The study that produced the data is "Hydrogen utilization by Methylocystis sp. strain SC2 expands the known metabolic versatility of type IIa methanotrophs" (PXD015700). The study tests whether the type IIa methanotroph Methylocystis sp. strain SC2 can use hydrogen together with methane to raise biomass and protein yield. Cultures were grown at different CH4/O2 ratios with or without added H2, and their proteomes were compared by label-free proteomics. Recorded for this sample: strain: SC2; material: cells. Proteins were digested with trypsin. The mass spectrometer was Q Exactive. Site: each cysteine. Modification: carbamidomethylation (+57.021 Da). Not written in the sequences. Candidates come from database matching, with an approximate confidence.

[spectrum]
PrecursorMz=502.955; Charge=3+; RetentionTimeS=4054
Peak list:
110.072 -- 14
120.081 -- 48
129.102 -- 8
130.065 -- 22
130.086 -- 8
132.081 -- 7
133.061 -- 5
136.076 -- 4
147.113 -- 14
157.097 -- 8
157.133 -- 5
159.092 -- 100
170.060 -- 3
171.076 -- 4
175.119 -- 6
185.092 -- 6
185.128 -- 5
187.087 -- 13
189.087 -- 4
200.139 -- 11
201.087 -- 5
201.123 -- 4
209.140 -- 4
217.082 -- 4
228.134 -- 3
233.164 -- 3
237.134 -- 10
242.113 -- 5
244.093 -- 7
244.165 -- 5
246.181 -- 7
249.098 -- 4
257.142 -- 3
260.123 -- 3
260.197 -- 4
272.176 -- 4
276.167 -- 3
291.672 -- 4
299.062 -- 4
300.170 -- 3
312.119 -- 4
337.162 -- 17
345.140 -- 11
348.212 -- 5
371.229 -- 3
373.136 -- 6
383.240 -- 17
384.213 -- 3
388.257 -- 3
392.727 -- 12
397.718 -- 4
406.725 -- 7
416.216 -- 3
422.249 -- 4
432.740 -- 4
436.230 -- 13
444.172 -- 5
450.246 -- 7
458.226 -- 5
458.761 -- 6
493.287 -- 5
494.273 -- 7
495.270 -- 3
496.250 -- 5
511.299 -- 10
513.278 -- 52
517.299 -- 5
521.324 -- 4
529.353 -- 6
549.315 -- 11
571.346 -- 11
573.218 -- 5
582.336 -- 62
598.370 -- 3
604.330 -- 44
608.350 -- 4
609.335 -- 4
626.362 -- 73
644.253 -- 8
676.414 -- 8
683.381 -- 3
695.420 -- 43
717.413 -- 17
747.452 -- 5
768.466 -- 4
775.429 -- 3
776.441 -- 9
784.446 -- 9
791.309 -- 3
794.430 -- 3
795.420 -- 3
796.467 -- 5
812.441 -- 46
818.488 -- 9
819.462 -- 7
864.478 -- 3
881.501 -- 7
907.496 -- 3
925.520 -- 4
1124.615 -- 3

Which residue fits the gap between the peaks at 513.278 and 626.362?
That is a gap of 113.084, so it matches leucine or isoleucine (L/I) (residue mass 113.084).

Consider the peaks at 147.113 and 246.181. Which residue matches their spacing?
The gap amounts to 99.068; the matching residue is valine (V) at residue mass 99.068.

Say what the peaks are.
147.113 is y1 +K, 246.181 is y2 +V, 383.240 is y3 +H, 511.299 is y4 +Q, 582.336 is y5 +A, 291.672 is y5^2+, 695.420 is y6 +L, 348.212 is y6^2+, 881.501 is y7 +W, 513.278 is b4, 257.142 is b4^2+, 626.362 is b5 +L, 812.441 is b6 +W, 406.725 is b6^2+, 925.520 is b7 +L, 1124.615 is b9 +AQ, 129.102 is y1-H2O, 130.086 is y1-NH3, 493.287 is y4-H2O, 494.273 is y4-NH3, 864.478 is y7-NH3, 432.740 is y7-NH3^2+, 495.270 is b4-H2O, 496.250 is b4-NH3, 608.350 is b5-H2O, 609.335 is b5-NH3, 794.430 is b6-H2O, 795.420 is b6-NH3, 397.718 is b6-H2O^2+, 598.370 is a5, 784.446 is a6, 157.133 is internal LA-CO, 185.128 is internal LA, 209.140 is internal HV-CO, 237.134 is internal HV, 272.176 is internal LW-CO, 300.170 is internal LW, 337.162 is internal AQH, 436.230 is internal AQHV, 450.246 is internal LAQH, 110.072 is imm. H, 159.092 is imm. W

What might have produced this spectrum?
* QRLDLWLAQHVK (99%)